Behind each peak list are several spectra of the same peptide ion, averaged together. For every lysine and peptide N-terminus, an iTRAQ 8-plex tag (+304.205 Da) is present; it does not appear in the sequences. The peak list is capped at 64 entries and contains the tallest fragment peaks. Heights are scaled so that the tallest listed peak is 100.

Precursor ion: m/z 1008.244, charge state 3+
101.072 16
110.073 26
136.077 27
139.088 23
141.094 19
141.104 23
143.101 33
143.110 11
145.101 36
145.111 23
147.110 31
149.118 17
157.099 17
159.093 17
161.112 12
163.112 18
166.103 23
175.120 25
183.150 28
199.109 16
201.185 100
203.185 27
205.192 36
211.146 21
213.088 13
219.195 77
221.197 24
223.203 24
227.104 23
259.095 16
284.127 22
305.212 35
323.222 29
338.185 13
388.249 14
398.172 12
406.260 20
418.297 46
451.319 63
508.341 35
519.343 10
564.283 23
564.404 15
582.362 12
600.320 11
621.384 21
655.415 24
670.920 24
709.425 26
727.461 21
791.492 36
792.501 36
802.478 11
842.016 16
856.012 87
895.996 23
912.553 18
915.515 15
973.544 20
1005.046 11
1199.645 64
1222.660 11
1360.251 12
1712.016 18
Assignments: 101.072 -> imm(Q), 284.127 -> internal-PEG, 305.212 -> cleaved tag, 398.172 -> internal-PEGN, 406.260 -> b1+, 451.319 -> y1+, 508.341 -> y2+, 519.343 -> b2+, 600.320 -> y8++, 621.384 -> b8++, 655.415 -> y3+, 670.920 -> b9++, 727.461 -> b10++, 791.492 -> b11++, 802.478 -> y4+, 856.012 -> b12++, 912.553 -> b13++, 915.515 -> b5-NH3+, 973.544 -> y6+, 1199.645 -> y8+
Candidate: TIEQRPLVVLQEIPEGNFFGK (confidence 0.99)
PTMs: only the fixed ones
Bonds covered: 13 of 20
Protein: D-alanyl-D-alanine carboxypeptidase DacA (dacA, P0AEB2)
Residues: 369-389
Organism: Escherichia coli

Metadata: Source species: Escherichia coli. MS/MS fragmentation: HCD.